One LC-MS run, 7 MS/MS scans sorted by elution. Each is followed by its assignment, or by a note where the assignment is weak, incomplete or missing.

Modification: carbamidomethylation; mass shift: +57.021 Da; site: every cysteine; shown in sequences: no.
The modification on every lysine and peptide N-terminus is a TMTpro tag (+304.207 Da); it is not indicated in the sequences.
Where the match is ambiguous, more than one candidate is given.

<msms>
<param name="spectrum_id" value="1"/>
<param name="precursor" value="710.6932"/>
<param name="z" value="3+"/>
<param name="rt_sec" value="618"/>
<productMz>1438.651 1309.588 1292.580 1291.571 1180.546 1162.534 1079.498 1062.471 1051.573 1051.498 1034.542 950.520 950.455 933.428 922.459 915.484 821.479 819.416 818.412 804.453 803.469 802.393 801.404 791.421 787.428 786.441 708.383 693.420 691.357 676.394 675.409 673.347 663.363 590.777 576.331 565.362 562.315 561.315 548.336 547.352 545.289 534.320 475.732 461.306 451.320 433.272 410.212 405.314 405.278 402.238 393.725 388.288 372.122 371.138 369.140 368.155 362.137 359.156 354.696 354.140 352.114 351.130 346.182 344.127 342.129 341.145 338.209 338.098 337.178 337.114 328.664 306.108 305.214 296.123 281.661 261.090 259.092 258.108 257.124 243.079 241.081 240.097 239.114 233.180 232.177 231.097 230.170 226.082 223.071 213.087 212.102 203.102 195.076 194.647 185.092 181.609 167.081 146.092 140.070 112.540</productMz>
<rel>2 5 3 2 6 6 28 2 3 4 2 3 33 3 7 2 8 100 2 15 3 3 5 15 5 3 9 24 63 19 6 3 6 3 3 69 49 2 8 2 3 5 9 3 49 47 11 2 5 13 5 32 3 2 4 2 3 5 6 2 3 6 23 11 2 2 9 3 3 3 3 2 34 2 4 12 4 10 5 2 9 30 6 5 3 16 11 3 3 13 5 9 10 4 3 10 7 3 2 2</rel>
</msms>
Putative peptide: QEEQMETEQQNK (prob. 99%)
Modifications: only the fixed ones; Theoretical neutral mass: 2129.0556 Da; Share of listed intensity explained: 75%; Taxon: Homo sapiens; Order not fixed by the main ion series: none
What each peak is: 451.320 (y1), 565.362 (y2), 693.420 (y3), 821.479 (y4), 950.520 (y5), 1051.573 (y6), 433.272 (b1), 562.315 (b2), 691.357 (b3), 819.416 (b4), 950.455 (b5), 1079.498 (b6), 1180.546 (b7), 1309.588 (b8), 547.352 (y2-H2O), 548.336 (y2-NH3), 675.409 (y3-H2O), 676.394 (y3-NH3), 803.469 (y4-H2O), 804.453 (y4-NH3), 1034.542 (y6-NH3), 545.289 (b2-NH3), 673.347 (b3-H2O), 801.404 (b4-H2O), 802.393 (b4-NH3), 933.428 (b5-NH3), 1062.471 (b6-NH3), 1162.534 (b7-H2O), 1291.571 (b8-H2O), 405.278 (a1), 534.320 (a2), 663.363 (a3), 791.421 (a4), 922.459 (a5), 1051.498 (a6), 203.102 (internal ET-CO), 213.087 (internal ET-H2O), 231.097 (internal ET), 240.097 (internal EQ-H2O), 241.081 (internal EE-H2O), 243.079 (internal ME-H2O), 257.124 (internal QQ), 258.108 (internal EQ), 259.092 (internal EE), 261.090 (internal ME), 341.145 (internal TEQ-H2O), 344.127 (internal MET-H2O), 359.156 (internal TEQ), 362.137 (internal MET), 305.214 (cleaved tag), 1292.580 (b8-H2O isotope)

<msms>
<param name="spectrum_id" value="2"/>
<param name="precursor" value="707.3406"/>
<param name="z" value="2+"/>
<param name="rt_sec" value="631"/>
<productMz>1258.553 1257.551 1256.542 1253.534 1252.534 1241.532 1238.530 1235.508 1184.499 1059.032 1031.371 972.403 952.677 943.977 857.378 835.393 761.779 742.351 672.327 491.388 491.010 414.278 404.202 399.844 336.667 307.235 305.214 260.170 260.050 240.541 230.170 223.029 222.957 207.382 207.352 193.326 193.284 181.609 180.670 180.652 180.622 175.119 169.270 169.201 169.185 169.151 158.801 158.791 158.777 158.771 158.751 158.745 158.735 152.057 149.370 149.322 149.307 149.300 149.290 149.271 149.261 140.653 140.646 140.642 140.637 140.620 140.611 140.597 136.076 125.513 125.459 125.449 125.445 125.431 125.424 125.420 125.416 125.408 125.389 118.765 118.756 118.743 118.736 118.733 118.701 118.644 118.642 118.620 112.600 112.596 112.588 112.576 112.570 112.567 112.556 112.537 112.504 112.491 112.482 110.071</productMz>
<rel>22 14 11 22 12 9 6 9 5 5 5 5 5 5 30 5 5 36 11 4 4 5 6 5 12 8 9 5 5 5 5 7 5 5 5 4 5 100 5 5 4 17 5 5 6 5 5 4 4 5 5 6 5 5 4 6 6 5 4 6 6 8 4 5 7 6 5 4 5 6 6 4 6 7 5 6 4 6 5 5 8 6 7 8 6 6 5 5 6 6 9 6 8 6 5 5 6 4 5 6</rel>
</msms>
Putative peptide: HDDYFQER (prob. 98%)
Modifications: only the fixed ones; Theoretical neutral mass: 1412.6645 Da; Share of listed intensity explained: 17%; Taxon: Homo sapiens; Order not fixed by the main ion series: F5-E7
What each peak is: 175.119 (y1), 742.351 (y5), 857.378 (y6), 972.403 (y7), 672.327 (b3), 835.393 (b4), 414.278 (a1), 110.071 (immonium H), 136.076 (immonium Y), 305.214 (cleaved tag)

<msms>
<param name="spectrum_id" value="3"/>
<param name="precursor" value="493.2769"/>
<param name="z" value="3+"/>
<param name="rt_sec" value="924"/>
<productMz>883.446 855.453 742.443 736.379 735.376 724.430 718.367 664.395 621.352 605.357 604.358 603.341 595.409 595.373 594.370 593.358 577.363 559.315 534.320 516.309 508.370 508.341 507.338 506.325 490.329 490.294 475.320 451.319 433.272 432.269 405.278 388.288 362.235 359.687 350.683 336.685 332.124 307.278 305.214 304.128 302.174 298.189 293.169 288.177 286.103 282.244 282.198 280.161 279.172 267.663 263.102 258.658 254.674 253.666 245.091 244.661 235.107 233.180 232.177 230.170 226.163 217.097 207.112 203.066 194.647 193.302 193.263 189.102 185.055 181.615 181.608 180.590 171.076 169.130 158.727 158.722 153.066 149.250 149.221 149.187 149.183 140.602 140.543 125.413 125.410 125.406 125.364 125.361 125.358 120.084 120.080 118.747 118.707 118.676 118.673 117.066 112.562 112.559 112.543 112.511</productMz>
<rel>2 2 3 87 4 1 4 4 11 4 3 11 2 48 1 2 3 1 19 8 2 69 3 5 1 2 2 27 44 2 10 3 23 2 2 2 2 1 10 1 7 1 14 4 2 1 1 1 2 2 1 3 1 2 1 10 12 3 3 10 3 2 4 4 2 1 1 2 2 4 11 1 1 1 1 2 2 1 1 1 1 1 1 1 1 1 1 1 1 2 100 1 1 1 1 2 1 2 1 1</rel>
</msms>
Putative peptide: GATSDFSGK (prob. 99%)
Modifications: only the fixed ones; Theoretical neutral mass: 1476.8070 Da; Share of listed intensity explained: 75%; Taxon: Homo sapiens; Order not fixed by the main ion series: none
What each peak is: 451.319 (y1), 226.163 (y1++), 508.341 (y2), 254.674 (y2++), 595.373 (y3), 298.189 (y3++), 742.443 (y4), 362.235 (b1), 433.272 (b2), 534.320 (b3), 621.352 (b4), 736.379 (b5), 883.446 (b6), 490.329 (y2-H2O), 577.363 (y3-H2O), 724.430 (y4-H2O), 516.309 (b3-H2O), 603.341 (b4-H2O), 718.367 (b5-H2O), 405.278 (a2), 506.325 (a3), 593.358 (a4), 855.453 (a6), 185.055 (internal SD-H2O), 203.066 (internal SD), 207.112 (internal FS-CO), 217.097 (internal FS-H2O), 235.107 (internal FS), 263.102 (internal DF), 120.080 (immonium F), 305.214 (cleaved tag)

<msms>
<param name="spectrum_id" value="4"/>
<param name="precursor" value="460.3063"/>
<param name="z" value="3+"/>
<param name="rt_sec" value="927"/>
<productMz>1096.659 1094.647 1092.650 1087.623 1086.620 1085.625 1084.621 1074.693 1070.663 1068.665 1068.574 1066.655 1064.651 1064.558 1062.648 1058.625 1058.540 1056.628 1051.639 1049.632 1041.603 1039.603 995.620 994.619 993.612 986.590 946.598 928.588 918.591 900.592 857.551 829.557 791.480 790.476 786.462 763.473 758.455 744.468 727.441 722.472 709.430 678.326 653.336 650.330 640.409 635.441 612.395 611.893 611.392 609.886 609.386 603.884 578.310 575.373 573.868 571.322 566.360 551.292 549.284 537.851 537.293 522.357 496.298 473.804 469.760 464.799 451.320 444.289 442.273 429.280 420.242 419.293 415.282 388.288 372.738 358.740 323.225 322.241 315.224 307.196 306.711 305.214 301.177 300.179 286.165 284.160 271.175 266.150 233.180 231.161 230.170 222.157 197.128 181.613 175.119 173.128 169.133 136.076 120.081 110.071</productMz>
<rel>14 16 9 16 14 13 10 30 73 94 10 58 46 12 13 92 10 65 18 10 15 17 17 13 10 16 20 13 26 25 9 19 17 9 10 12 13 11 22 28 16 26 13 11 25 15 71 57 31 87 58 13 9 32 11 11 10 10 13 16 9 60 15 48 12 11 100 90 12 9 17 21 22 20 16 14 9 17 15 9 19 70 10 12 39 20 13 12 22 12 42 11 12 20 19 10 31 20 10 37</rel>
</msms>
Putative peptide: RPVSLAK (prob. 80%); or RPVSIAK (prob. 20%)
What each peak is for the first candidate: 451.320 (y1), 522.357 (y2), 635.441 (y3), 722.472 (y4), 918.591 (y6), 231.161 (b1++), 744.468 (b4), 372.738 (b4++), 857.551 (b5), 429.280 (b5++), 928.588 (b6), 464.799 (b6++), 271.175 (b2-NH3++), 640.409 (b3-NH3), 727.441 (b4-NH3), 829.557 (a5), 900.592 (a6), 305.214 (cleaved tag)

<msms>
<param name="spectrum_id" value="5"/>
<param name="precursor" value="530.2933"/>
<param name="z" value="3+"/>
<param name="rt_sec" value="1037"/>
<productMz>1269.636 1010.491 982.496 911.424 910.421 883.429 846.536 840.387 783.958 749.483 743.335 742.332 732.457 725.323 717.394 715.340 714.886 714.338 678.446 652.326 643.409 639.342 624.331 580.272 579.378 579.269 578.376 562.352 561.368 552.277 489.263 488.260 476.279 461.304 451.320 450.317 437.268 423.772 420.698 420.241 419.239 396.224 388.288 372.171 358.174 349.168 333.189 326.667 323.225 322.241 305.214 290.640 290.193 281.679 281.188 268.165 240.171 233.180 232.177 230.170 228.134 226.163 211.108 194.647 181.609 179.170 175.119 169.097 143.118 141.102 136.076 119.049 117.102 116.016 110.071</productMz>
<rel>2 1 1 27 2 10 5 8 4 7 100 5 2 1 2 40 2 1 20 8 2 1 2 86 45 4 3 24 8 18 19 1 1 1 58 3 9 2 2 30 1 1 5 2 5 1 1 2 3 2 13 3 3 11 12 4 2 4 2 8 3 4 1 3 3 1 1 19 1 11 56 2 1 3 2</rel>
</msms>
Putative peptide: DCYPAVQK (prob. 99%)
Modifications: only the fixed ones; Theoretical neutral mass: 1587.8576 Da; Share of listed intensity explained: 81%; Taxon: Homo sapiens; Order not fixed by the main ion series: none
What each peak is: 451.320 (y1), 226.163 (y1++), 579.378 (y2), 290.193 (y2++), 678.446 (y3), 749.483 (y4), 846.536 (y5), 423.772 (y5++), 420.241 (b1), 580.272 (b2), 743.335 (b3), 840.387 (b4), 911.424 (b5), 1010.491 (b6), 561.368 (y2-H2O), 562.352 (y2-NH3), 281.679 (y2-NH3++), 732.457 (y4-NH3), 725.323 (b3-H2O), 552.277 (a2), 715.340 (a3), 883.429 (a5), 982.496 (a6), 141.102 (internal PA-CO), 169.097 (internal PA), 228.134 (internal VQ), 268.165 (internal PAV), 396.224 (internal PAVQ), 136.076 (immonium Y), 305.214 (cleaved tag)

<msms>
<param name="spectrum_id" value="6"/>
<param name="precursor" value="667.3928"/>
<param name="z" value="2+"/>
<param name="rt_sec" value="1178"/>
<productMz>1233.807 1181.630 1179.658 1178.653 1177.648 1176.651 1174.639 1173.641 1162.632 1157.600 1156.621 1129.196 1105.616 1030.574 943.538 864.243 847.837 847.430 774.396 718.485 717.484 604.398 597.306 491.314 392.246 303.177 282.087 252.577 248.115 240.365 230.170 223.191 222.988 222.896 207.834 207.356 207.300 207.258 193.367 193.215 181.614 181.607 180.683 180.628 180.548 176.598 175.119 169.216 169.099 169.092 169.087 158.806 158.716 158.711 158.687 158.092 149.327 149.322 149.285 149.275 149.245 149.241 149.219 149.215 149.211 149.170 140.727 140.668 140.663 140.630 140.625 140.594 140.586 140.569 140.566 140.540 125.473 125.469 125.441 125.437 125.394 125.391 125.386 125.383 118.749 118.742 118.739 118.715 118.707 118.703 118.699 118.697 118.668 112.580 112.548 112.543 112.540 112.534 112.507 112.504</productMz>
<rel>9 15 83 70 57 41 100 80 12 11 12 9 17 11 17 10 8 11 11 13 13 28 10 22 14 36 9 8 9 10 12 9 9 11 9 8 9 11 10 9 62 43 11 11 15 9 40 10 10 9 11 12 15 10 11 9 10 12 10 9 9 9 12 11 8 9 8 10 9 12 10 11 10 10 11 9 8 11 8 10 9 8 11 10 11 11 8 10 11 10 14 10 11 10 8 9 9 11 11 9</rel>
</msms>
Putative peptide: SVLLQGEAGR (prob. 90%)
Modifications: only the fixed ones; Theoretical neutral mass: 1332.7686 Da; Share of listed intensity explained: 10%; Taxon: Homo sapiens; Order not fixed by the main ion series: Q5-E7, A8-G9
What each peak is: 175.119 (y1), 303.177 (y3), 392.246 (b1), 491.314 (b2), 604.398 (b3), 717.484 (b4), 158.092 (y1-NH3)

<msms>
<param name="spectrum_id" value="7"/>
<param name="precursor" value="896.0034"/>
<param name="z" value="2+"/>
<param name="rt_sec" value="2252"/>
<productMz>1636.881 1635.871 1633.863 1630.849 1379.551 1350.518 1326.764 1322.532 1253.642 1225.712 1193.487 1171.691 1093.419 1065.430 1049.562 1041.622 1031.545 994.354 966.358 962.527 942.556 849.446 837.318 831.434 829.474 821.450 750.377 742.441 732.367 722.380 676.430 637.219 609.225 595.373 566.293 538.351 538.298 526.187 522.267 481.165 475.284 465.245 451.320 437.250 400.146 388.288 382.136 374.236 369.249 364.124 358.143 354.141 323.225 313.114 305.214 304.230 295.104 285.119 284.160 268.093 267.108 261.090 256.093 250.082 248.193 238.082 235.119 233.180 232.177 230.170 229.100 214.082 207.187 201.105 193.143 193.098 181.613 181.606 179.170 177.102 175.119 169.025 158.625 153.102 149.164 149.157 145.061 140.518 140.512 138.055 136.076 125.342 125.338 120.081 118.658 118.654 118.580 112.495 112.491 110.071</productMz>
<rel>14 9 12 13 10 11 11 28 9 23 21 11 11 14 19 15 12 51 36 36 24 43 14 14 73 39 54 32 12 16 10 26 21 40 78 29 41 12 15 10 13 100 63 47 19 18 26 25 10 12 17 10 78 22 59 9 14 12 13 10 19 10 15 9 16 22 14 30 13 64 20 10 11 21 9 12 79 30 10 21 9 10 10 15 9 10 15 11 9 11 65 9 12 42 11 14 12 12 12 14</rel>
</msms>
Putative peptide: CTPSVISFGSK (prob. 99%)
Modifications: only the fixed ones; Theoretical neutral mass: 1789.9894 Da; Share of listed intensity explained: 41%; Taxon: Homo sapiens; Order not fixed by the main ion series: P3-S4
What each peak is: 451.320 (y1), 538.351 (y2), 595.373 (y3), 742.441 (y4), 829.474 (y5), 942.556 (y6), 1041.622 (y7), 1225.712 (y9), 1326.764 (y10), 465.245 (b1), 566.293 (b2), 750.377 (b4), 849.446 (b5), 962.527 (b6), 1049.562 (b7), 1253.642 (b9), 732.367 (b4-H2O), 831.434 (b5-H2O), 1031.545 (b7-H2O), 437.250 (a1), 538.298 (a2), 722.380 (a4), 821.450 (a5), 284.160 (internal PSV), 120.081 (immonium F), 305.214 (cleaved tag)

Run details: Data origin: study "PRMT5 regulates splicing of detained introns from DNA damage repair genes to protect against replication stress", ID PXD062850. The sample originates from Homo sapiens. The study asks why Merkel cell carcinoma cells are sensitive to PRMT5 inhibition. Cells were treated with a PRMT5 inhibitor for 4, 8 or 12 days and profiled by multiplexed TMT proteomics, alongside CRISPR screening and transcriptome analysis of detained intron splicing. Sample details: material: Merkel cell carcinoma cells. Digestion was done with trypsin. The fragmentation method was HCD, and the measurements were made on Orbitrap Eclipse.